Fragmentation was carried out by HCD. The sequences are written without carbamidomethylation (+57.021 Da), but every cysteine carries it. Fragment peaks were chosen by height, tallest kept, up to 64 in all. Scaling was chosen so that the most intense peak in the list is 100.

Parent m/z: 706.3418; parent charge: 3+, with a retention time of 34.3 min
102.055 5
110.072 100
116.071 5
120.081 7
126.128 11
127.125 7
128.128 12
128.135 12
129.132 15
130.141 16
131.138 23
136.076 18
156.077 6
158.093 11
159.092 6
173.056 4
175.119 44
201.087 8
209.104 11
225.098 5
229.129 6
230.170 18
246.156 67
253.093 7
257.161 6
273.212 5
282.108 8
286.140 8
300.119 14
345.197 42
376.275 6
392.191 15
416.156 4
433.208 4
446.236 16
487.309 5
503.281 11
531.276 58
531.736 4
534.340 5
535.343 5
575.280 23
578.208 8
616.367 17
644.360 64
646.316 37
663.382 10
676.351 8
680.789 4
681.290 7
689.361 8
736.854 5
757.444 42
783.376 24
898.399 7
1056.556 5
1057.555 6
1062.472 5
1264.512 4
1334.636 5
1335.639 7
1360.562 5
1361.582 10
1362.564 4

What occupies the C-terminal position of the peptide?
Arginine (R)

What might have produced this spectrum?
TKDWILPSDYDHAEAEAR 90%

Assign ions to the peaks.
102.06 immonium E
110.07 immonium H
136.08 immonium Y
158.09 y(1)-NH3
159.09 immonium W
175.12 y(1)
201.09 internal-AE
209.10 internal-HA
225.10 internal-DH-CO
229.13 y(2)-NH3
246.16 y(2)
253.09 internal-DH
282.11 internal-PSD-H2O
300.12 internal-PSD
392.19 y(7)^2+
416.16 internal-YDH
446.24 y(4)
575.28 y(5)
578.21 internal-PSDYD
646.32 y(6)
680.79 y(12)^2+
681.29 y(12)^2+ iso1
783.38 y(7)
898.40 y(8)
1334.64 b(11)
1335.64 b(11) iso1

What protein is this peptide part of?
Calumenin (CALU, O43852), residues 254 to 271.

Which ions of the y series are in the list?
y1, y2, y4, y5, y6, y7, y8 and y12.

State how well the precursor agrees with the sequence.
Theoretical m/z = 706.3360, thus error = +8.2 ppm.

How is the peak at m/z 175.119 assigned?
m/z 175.119 is y(1): the last residue (R), charge 1+.